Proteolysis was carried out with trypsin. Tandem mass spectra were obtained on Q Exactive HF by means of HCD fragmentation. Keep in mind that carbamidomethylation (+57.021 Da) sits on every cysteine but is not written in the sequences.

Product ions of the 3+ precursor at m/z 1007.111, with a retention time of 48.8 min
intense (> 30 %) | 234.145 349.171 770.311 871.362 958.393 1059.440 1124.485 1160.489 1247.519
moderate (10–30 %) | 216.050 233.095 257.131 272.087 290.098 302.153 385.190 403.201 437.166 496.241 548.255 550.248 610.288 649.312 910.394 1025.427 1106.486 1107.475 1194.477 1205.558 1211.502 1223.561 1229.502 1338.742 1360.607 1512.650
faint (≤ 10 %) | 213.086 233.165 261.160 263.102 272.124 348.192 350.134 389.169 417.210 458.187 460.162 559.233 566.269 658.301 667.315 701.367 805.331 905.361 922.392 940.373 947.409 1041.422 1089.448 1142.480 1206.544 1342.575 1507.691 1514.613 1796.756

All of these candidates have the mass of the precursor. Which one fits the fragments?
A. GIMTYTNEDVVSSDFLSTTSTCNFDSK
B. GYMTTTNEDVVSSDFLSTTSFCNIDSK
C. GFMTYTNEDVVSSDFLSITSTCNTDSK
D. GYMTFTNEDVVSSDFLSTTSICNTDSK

Answer: A

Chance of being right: 99%
Ion assignments: 233.095 -> int(MT), 233.165 -> int(FL-CO), 234.145 -> y2, 261.160 -> int(FL), 263.102 -> int(DF), 272.087 -> int(SSD-H2O), 290.098 -> int(SSD), 302.153 -> b3, 348.192 -> int(FLS), 349.171 -> y3, 350.134 -> int(SDF), 385.190 -> b4-H2O, 389.169 -> int(VSSD), 403.201 -> b4, 437.166 -> int(SSDF), 458.187 -> int(NEDV), 496.241 -> y4, 548.255 -> b5-H2O, 566.269 -> b5, 610.288 -> y5, 667.315 -> b6, 770.311 -> y6, 871.362 -> y7, 910.394 -> b8, 940.373 -> y8-H2O, 958.393 -> y8, 1025.427 -> b9, 1041.422 -> y9-H2O, 1059.440 -> y9, 1106.486 -> b10-H2O, 1107.475 -> b10-NH3, 1124.485 -> b10, 1142.480 -> y10-H2O, 1160.489 -> y10, 1205.558 -> b11-H2O, 1206.544 -> b11-NH3, 1223.561 -> b11, 1229.502 -> y11-H2O, 1247.519 -> y11, 1360.607 -> y12, 1512.650 -> b14, 1796.756 -> y16